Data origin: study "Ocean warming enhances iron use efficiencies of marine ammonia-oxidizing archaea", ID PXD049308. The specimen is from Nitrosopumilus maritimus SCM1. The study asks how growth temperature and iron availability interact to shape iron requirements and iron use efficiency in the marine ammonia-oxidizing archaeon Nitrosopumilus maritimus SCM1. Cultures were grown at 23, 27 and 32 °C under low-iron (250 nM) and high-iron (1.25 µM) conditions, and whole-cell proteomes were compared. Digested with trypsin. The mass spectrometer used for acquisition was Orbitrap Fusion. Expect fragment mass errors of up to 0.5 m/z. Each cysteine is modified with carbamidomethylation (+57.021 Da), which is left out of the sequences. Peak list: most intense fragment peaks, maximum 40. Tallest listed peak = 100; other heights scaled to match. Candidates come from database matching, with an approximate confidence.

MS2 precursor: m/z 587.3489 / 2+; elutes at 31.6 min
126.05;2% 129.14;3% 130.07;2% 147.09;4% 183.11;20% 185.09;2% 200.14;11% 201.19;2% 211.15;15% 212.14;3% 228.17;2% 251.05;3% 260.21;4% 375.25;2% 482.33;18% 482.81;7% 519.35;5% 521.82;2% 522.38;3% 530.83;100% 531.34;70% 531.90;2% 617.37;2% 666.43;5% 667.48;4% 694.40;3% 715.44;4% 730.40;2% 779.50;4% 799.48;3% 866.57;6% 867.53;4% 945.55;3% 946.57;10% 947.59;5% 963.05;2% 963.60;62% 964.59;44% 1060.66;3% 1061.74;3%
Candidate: IPPSLFGTTLK
How sure: 0.99
PTMs: none | Formula: C56H92N12O15 | Intensity explained: 71% | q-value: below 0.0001 | Measured neutral mass: 1172.683 Da | Order not fixed by the main ion series: G7-T9
Marked peaks:
126.05;2%[n/a] 129.14;3%[y1-H2O+] 130.07;2%[n/a] 147.09;4%[y1+] 183.11;20%[a2+] 185.09;2%[n/a] 200.14;11%[n/a] 201.19;2%[n/a] 211.15;15%[b2+] 212.14;3%[n/a] 228.17;2%[n/a] 251.05;3%[n/a] 260.21;4%[y2+] 375.25;2%[n/a] 482.33;18%[y9++] 482.81;7%[n/a] 519.35;5%[y5+] 521.82;2%[n/a] 522.38;3%[n/a] 530.83;100%[y10++] 531.34;70%[n/a] 531.90;2%[n/a] 617.37;2%[n/a] 666.43;5%[y6+] 667.48;4%[n/a] 694.40;3%[b7-H2O+] 715.44;4%[n/a] 730.40;2%[n/a] 779.50;4%[y7+] 799.48;3%[n/a] 866.57;6%[y8+] 867.53;4%[y8+ isotope] 945.55;3%[y9-H2O+] 946.57;10%[y9-NH3+] 947.59;5%[y9-NH3+ isotope] 963.05;2%[n/a] 963.60;62%[y9+] 964.59;44%[y9+ isotope] 1060.66;3%[y10+] 1061.74;3%[y10+ isotope]